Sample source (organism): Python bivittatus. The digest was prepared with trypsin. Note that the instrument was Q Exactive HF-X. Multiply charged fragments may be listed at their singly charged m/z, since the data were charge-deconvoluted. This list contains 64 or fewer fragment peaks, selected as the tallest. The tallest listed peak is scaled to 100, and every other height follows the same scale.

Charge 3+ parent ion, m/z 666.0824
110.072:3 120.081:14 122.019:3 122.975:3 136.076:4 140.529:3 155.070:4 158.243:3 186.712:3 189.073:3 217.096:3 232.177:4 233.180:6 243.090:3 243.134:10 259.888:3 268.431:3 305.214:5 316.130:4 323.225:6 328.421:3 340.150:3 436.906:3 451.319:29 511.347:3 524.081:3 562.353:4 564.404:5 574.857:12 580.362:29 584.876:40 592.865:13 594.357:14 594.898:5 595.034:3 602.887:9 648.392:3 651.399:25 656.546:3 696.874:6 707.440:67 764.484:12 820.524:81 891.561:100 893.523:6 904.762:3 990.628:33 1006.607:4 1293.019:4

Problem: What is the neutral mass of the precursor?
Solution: 1995.225 Da, i.e. (m/z − 1.00728) × 3.

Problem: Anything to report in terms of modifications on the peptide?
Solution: Yes. Present: a TMTpro tag on the N-terminus and a TMTpro tag on K13.

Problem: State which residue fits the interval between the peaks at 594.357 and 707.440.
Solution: The distance between the peaks is 113.083, which fits the residue mass of leucine or isoleucine (L/I), 113.084.

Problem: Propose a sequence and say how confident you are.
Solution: (tmtpro)-FAALLAVLELAEK(tmtpro)
Match probability: 99%

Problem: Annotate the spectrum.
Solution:
  451.319 y1
  580.362 y2
  651.399 y3
  764.484 y4
  893.523 y5
  1006.607 y6
  594.357 b3
  707.440 b4
  820.524 b5
  891.561 b6
  990.628 b7
  562.353 y2-H2O
  243.134 internal LE
  120.081 imm F
  305.214 intact tag

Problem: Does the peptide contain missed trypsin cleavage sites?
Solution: Zero missed sites.

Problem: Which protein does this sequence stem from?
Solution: HEAT repeat-containing protein 1 (HEATR1, A0A9F2WAU9), residues 2094 to 2106.

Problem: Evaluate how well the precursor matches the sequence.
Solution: Using the theoretical m/z of 666.0828, one obtains an error of -0.6 ppm.